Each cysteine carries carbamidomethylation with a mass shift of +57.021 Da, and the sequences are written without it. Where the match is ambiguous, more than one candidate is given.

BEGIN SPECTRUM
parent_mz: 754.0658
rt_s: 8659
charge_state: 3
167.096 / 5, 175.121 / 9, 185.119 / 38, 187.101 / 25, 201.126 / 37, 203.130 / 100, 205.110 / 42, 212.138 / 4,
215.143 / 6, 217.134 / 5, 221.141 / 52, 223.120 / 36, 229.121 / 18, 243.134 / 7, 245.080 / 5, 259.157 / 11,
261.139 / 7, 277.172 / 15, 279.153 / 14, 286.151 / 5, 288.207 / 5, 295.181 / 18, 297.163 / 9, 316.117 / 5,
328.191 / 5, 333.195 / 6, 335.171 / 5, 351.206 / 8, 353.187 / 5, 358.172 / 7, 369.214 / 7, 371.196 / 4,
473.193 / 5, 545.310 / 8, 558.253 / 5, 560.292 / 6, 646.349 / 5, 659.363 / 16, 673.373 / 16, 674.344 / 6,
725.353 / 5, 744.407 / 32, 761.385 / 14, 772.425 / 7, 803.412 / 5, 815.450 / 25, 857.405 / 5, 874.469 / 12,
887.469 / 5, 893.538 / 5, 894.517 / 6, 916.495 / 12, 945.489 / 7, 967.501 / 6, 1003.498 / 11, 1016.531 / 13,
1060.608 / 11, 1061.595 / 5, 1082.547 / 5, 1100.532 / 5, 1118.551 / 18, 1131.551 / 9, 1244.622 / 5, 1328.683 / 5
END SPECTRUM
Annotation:
y6	646.349
y7	761.385
y8	874.469
y9	945.489
y10	1016.531
y11	1131.551
b5	560.292
b6	659.363
b7	772.425
b8	887.469
b11	1244.622
Candidates, best first:
* PAPFFVLDEIDAALDNTNIGK - 90%
Mods: none
Calculated monoisotopic mass: 2259.1423 Da
Matched intensity: 12%
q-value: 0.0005
Precursor neutral mass: 2259.176 Da
Order not shown by the fragments: P1-F5, E9-I10, N16-K21

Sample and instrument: Origin (species): Homo sapiens. The peptides come from proteins digested with trypsin. These are HCD spectra acquired on Q Exactive.